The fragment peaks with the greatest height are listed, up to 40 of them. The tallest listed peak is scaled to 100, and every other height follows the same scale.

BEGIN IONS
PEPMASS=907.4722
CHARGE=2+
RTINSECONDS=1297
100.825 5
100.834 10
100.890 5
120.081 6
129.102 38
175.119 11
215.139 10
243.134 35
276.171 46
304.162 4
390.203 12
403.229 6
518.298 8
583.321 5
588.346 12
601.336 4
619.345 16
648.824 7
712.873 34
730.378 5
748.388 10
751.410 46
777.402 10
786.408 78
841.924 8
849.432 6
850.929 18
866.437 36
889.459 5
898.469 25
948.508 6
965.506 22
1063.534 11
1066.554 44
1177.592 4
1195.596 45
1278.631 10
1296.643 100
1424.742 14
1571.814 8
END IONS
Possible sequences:
#1 IEFKTETVDYGKVER | 99%
Modified residues: none
Mass error: +2.2 ppm
Bond coverage: 13 of 14
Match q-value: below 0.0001
Protein's organism: Cellulophaga lytica
Measured neutral mass: 1812.930 Da
Residues whose order the peaks leave open: G11-K12
Peak annotations: 120.081 -> F immonium; 175.119 -> y1+; 215.139 -> a2+; 243.134 -> b2+; 276.171 -> int(FK); 304.162 -> y2+; 390.203 -> b3+; 403.229 -> y3+; 518.298 -> b4+; 588.346 -> y5+; 601.336 -> b5-H2O+; 619.345 -> b5+; 648.824 -> y11++; 712.873 -> y12++; 730.378 -> b6-H2O+; 748.388 -> b6+; 751.410 -> y6+; 777.402 -> y13-H2O++; 786.408 -> y13++; 841.924 -> y14-H2O++; 849.432 -> b7+; 850.929 -> y14++; 866.437 -> y7+; 898.469 -> parent-H2O++; 948.508 -> b8+; 965.506 -> y8+; 1063.534 -> b9+; 1066.554 -> y9+; 1177.592 -> y10-H2O+; 1195.596 -> y10+; 1278.631 -> y11-H2O+; 1296.643 -> y11+; 1424.742 -> y12+; 1571.814 -> y13+

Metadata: The study covers Cellulophaga lytica and Pseudosulfitobacter pseudonitzschiae. Experimental condition: material: cells from agar colonies; medium: RMAR agar (1.2% agar). Proteolysis was carried out with trypsin. MS instrument: Orbitrap Exploris 480 | fragmentation: HCD.